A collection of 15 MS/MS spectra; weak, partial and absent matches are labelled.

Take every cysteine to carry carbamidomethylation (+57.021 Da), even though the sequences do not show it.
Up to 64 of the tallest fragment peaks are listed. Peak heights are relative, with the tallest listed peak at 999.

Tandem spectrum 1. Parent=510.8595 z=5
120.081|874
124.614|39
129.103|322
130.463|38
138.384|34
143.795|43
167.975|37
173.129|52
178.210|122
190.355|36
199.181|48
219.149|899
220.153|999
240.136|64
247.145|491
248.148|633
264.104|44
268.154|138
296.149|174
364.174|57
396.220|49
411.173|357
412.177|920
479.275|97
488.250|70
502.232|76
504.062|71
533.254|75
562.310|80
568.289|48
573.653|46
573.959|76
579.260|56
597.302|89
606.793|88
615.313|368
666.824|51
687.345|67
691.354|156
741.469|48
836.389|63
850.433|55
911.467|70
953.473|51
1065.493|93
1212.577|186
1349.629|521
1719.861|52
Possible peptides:
#1 EDFKLPTGTVLHFSEGTEQMKR (confidence 90%)
Peak identities:
y4: 562.310
y5: 691.354
y9: 1065.493
y9 2+: 533.254
y10: 1212.577
y10 2+: 606.793
y11: 1349.629
y12 3+: 488.250
y15: 1719.861
y15 3+: 573.959
b4-H2O: 502.232
b5-H2O: 615.313
Imm-F: 120.081

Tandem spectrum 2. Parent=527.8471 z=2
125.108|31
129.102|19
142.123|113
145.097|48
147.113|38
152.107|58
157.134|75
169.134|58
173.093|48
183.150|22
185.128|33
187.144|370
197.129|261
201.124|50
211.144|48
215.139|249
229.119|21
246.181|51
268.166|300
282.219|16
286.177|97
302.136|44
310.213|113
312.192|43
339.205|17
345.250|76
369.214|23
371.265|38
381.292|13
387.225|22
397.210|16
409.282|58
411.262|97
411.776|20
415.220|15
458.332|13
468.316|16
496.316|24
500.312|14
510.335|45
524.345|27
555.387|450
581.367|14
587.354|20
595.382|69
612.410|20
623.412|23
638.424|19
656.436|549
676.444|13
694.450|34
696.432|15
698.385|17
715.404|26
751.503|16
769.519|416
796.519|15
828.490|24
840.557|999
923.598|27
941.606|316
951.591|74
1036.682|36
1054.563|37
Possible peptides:
#1 LTAITPIVVK (confidence 99%)
Peak identities:
y1: 147.113
y2: 246.181
y3: 345.250
y4: 458.332
y5: 555.387
y6: 656.436
y7: 769.519
y8: 840.557
y9: 941.606
b2: 215.139
b3: 286.177
b5: 500.312
y1-H2O: 129.102
y6-H2O: 638.424
y7-H2O: 751.503
y8-H2O 2+: 411.776
y9-H2O: 923.598
b2-H2O: 197.129
b3-H2O: 268.166
a2: 187.144
int. TA-CO: 145.097
int. AI-CO: 157.134
int. TA: 173.093
int. PI-CO: 183.150
int. AI: 185.128
int. PI: 211.144
int. PIV: 310.213
int. ITP: 312.192
int. TAIT: 387.225
int. PIVV: 409.282
int. TPIV: 411.262

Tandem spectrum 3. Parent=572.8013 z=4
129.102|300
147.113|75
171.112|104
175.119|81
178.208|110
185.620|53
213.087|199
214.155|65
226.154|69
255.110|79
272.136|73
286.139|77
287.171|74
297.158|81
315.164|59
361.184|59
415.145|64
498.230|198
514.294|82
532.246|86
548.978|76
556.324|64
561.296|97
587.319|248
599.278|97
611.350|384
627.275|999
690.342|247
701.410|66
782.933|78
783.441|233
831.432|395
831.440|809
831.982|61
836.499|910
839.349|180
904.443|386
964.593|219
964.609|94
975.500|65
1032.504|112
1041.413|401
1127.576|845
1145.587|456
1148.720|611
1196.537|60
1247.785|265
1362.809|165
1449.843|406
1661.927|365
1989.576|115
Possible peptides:
#1 DRPEEPDSDVAIKPKPPLER (confidence 99%)
Peak identities:
y1: 175.119
y4: 514.294
y5: 611.350
y7: 836.499
y8: 964.593
y10: 1148.720
y11: 1247.785
y12: 1362.809
y13: 1449.843
y14 2+: 782.933
y15: 1661.927
b2: 272.136
b4: 498.230
b5: 627.275
b7: 839.349
b9: 1041.413
b2-NH3: 255.110
a5: 599.278
int. VA: 171.112
int. PD: 213.087
int. KP: 226.154
int. DVA: 286.139
int. PDSD: 415.145

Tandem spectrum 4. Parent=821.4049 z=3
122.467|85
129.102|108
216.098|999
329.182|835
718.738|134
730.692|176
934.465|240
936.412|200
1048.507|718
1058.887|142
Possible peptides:
#1 TNLILTAEDDTNINISNQGSNSK (confidence 60%)
Peak identities:
y9: 934.465
y10: 1048.507
b2: 216.098
b3: 329.182
y1-H2O: 129.102

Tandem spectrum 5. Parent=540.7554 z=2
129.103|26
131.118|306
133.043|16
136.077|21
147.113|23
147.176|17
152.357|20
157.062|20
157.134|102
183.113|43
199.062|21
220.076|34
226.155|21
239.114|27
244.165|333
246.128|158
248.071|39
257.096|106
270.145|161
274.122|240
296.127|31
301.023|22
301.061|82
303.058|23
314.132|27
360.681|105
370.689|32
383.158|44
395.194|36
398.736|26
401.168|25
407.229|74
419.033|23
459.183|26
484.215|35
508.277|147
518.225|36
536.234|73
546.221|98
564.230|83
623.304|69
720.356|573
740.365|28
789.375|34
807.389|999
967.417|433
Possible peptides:
#1 LCSPDTYPK (confidence 99%)
Peak identities:
y1: 147.113
y2: 244.165
y3: 407.229
y4: 508.277
y5: 623.304
y6: 720.356
y6 2+: 360.681
y7: 807.389
y8: 967.417
y8 2+: 484.215
b2: 274.122
y1-H2O: 129.103
y2-H2O: 226.155
y7-H2O: 789.375
y7-H2O 2+: 395.194
a2: 246.128
int. CS-CO: 220.076
int. CS: 248.071
int. PDT: 314.132
int. SPDT: 401.168
Imm-C(cam): 133.043
Imm-Y: 136.077

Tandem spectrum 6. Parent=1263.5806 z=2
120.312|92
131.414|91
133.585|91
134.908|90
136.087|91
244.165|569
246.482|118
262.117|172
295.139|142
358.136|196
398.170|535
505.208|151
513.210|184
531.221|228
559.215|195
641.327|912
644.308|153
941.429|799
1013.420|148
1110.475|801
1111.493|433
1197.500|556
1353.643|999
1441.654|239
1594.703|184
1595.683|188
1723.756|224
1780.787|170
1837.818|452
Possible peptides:
#1 GGENFAIGGPWSPSLDGENPQGDPK (confidence 90%)
Peak identities:
y2: 244.165
y6: 641.327
y9: 941.429
y13: 1353.643
y17: 1780.787
y18: 1837.818
b4: 358.136
b5: 505.208
b6-NH3: 559.215
int. NF: 262.117
int. GENP: 398.170

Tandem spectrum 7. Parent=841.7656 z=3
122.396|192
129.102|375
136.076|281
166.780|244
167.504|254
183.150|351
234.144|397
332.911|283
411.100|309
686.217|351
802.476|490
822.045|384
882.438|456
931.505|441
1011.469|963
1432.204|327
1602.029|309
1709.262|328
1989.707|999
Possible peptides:
#1 KVDVNPDNEPIEELEVENLISK (confidence 60%)
Peak identities:
y2: 234.144
y7: 802.476
y8: 931.505
b8: 882.438
b9: 1011.469
y1-H2O: 129.102

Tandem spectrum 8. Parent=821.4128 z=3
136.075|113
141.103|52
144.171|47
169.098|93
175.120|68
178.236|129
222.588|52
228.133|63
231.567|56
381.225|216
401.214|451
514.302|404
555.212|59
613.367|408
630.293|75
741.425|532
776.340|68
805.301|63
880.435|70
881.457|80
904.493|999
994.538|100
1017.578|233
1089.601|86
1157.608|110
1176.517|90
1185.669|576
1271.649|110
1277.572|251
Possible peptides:
#1 KKVESDMEGGDTPALYQVLPER (confidence 90%)
Peak identities:
y1: 175.120
y3: 401.214
y4: 514.302
y5: 613.367
y6: 741.425
y7: 904.493
y8: 1017.578
y10: 1185.669
b11: 1176.517
b12: 1277.572
b12-H2O 2+: 630.293
int. PA-CO: 141.103
int. PA: 169.098
int. QV: 228.133
Imm-Y: 136.075

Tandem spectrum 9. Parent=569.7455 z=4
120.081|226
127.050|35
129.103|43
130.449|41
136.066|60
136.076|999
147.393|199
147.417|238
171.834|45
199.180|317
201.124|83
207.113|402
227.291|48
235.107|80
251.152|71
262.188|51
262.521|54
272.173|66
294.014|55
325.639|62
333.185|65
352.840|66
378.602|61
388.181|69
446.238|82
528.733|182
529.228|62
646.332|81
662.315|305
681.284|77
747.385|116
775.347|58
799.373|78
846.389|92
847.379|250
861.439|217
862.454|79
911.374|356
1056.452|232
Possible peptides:
#1 YAGEFCQHLNPCHSESSPR (confidence 90%)
Peak identities:
y2: 272.173
y4: 446.238
y6: 662.315
y7: 799.373
y9: 1056.452
y9 2+: 528.733
y17 3+: 681.284
b2: 235.107
a2: 207.113
int. HL: 251.152
Imm-F: 120.081
Imm-Y: 136.076

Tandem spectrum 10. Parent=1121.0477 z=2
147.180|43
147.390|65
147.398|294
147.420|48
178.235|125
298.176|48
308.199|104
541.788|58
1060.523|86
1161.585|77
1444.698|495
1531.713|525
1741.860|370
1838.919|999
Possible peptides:
#1 VTDSPPISPDATQEGSLEELR (confidence 90%)
Peak identities:
y9: 1060.523
y10: 1161.585
y13: 1444.698
y14: 1531.713
y16: 1741.860
y17: 1838.919
int. PIS: 298.176
int. PPI: 308.199

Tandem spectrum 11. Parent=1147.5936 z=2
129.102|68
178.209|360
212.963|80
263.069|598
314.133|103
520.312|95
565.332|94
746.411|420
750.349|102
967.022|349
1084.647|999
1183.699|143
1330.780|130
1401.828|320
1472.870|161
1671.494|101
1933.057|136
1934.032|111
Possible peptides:
#1 DM[Oxidation]VPESFAAFVPLKPEPIYK (confidence 90%)
Peak identities:
y4: 520.312
y6: 746.411
y9: 1084.647
y10: 1183.699
y11: 1330.780
y12: 1401.828
y13: 1472.870
y17: 1933.057
y17 2+: 967.022
b2: 263.069
y1-H2O: 129.102
int. PES: 314.133

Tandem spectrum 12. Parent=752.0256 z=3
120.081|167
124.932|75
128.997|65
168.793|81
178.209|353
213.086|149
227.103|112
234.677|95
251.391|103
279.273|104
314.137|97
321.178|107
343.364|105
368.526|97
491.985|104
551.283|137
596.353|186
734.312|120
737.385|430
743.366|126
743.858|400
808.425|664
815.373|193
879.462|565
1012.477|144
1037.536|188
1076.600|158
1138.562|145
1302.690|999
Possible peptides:
#1 [Acetyl]-TSPGPSNSFQATSAAASVQEFK (confidence 90%)
Peak identities:
y4: 551.283
y6: 737.385
y7: 808.425
y8: 879.462
y10: 1037.536
y11: 1138.562
y20 2+: 1012.477
b2-H2O: 213.086
Imm-F: 120.081

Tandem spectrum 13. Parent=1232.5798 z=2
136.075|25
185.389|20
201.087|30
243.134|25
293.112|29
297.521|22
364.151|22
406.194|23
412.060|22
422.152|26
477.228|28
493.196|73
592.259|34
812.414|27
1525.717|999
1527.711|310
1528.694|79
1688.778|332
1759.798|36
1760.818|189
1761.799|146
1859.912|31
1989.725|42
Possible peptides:
#1 IEYEAVAYPYTIQQMMESAAR (confidence 90%)
Peak identities:
y13: 1525.717
y14: 1688.778
y15: 1759.798
b2: 243.134
b3: 406.194
int. EA: 201.087
int. EY: 293.112
int. YEA: 364.151
int. EYE: 422.152
int. EYEA: 493.196
Imm-Y: 136.075

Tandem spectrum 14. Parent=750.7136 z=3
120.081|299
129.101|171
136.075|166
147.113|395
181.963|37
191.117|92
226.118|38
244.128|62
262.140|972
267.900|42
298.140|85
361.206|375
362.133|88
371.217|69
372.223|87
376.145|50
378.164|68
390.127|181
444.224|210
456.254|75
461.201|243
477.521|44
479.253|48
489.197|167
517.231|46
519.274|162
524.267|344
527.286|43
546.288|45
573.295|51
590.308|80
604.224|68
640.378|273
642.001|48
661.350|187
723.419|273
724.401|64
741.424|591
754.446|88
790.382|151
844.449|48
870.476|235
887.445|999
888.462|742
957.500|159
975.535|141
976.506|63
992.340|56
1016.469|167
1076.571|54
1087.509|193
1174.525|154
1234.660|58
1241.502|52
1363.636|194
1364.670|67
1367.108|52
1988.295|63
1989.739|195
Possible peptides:
#1 RIADALTFSTSAEPEAAGDSLK (confidence 99%)
Peak identities:
y1: 147.113
y5: 519.274
y6: 590.308
y7: 661.350
y8: 790.382
y9: 887.445
y9 2+: 444.224
y11: 1087.509
b4: 456.254
b5: 527.286
b6: 640.378
b7: 741.424
b7 2+: 371.217
b9: 975.535
b10: 1076.571
b12: 1234.660
y1-H2O: 129.101
y6-NH3: 573.295
b7-H2O: 723.419
b7-NH3: 724.401
b8-H2O: 870.476
b9-H2O: 957.500
b9-H2O 2+: 479.253
int. AEP: 298.140
Imm-F: 120.081

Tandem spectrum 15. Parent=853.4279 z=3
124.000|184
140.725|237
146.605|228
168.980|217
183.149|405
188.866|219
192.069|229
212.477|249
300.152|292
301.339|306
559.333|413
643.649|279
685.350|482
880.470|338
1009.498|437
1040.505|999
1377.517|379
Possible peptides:
#1 VSGKPSEPEEPIEGLEGYTPAMIK (confidence 60%)
Peak identities:
y5: 559.333
y8: 880.470
y9: 1009.498
b7: 685.350
b10: 1040.505

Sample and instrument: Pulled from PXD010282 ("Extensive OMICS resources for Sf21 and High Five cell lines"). Organisms in this study: Spodoptera frugiperda and Trichoplusia ni. Enzymatic digestion was performed using trypsin. Multiply charged fragments may be listed at their singly charged m/z, since the data were charge-deconvoluted.